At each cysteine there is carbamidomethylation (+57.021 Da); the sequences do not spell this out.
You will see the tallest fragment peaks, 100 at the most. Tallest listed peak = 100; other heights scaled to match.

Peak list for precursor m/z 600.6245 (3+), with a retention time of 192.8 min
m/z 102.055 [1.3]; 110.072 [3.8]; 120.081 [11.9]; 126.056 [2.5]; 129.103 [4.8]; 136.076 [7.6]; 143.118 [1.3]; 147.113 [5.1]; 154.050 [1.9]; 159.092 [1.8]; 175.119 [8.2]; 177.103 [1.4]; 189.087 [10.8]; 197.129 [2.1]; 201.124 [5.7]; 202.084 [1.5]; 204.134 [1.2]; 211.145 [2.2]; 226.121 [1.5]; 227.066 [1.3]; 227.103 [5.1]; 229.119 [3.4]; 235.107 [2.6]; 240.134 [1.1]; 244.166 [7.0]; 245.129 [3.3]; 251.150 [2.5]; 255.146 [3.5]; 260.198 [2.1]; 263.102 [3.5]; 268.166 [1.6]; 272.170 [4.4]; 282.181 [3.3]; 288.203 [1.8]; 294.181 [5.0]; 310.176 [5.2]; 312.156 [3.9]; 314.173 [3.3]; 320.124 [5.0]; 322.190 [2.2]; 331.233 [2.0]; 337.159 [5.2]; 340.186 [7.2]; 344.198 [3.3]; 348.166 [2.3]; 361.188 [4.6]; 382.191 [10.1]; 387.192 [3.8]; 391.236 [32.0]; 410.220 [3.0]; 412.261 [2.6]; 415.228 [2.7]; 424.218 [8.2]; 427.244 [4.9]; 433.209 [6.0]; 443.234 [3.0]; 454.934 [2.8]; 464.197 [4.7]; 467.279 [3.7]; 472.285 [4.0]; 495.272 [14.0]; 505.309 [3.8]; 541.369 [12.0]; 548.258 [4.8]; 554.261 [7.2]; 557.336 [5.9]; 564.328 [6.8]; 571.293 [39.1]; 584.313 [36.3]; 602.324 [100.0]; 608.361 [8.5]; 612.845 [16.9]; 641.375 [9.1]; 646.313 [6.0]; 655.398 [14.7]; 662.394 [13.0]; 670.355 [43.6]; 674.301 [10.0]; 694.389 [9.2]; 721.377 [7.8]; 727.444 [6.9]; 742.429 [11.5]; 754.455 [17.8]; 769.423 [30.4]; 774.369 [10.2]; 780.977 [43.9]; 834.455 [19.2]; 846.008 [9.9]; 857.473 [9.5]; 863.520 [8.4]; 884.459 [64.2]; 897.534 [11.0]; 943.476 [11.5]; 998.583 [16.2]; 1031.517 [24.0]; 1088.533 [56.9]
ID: SEEDDPELMIHIPFK
Conf.: confident, 99%
Modifications: none
Formula: C80H122N18O27S
Calculated mass: 1798.8448 Da
Mass error: +3.8 ppm
Matched intensity: 19%
Bond coverage: 9 of 14
From protein: PITH domain-containing protein 1 (BN1205_083880, B9PTI9)
Fragment matches: [(670.355, "y11++"), (391.236, "y3+"), (754.455, "y6+"), (612.845, "y10++"), (998.583, "y8+"), (120.081, "immonium F"), (189.087, "a2+"), (641.375, "y5+"), (564.328, "y9++"), (147.113, "y1+"), (294.181, "y2+"), (129.103, "y1-H2O+"), (110.072, "immonium H"), (102.055, "immonium E")]

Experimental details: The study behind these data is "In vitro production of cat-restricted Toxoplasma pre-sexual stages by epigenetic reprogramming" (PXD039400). The study's record names Homo sapiens and Toxoplasma gondii RH. Experimental condition: strain: RH AP2XII-1 mAID / AP2XI-2 mAID; material: infected human foreskin fibroblast cells; genotype: AP2XII-1 and AP2XI-2 conditional double knockdown (auxin-inducible degron); treatment: indole-3-acetic acid (AP2 depletion); time: 48 h; medium: DMEM with 10% fetal bovine serum. Protease used: trypsin. The instrument in this experiment was Q Exactive HF.